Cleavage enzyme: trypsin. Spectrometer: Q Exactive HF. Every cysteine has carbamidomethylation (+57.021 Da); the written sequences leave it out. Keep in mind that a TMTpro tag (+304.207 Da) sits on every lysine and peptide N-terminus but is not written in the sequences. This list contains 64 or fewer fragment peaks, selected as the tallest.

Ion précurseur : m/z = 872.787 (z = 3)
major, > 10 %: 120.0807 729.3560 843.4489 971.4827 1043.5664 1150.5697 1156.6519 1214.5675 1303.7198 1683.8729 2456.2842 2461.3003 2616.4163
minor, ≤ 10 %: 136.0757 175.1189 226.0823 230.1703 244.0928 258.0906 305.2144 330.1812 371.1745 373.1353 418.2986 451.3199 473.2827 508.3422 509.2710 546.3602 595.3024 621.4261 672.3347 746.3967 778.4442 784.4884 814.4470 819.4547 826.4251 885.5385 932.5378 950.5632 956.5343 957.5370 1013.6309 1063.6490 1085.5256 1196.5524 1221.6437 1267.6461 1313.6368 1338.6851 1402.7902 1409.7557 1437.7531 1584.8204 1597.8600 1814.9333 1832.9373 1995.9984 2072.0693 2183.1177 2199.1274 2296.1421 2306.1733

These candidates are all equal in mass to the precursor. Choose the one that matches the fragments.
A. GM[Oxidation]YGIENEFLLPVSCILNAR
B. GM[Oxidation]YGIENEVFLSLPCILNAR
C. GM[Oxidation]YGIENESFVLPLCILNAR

Answer: B
Matches (b and y ions) = 10 for A, 16 for B and 11 for C.

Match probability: 99%
Peak annotations:
175.12: y1
473.28: y4
746.40: y6
843.45: y7
956.53: y8
1043.57: y9
1156.65: y10
1303.72: y11
1402.79: y12
509.27: b2
672.33: b3
729.36: b4
971.48: b6
1085.53: b7
1214.57: b8
1313.64: b9
826.43: y7-NH3
778.44: b5-CH4SO
1150.57: b8-CH4SO
1196.55: b8-H2O
226.08: int EN-H2O
244.09: int EN
258.09: int PC
371.17: int LPC
373.14: int ENE
120.08: Imm-F
136.08: Imm-Y
305.21: tag ion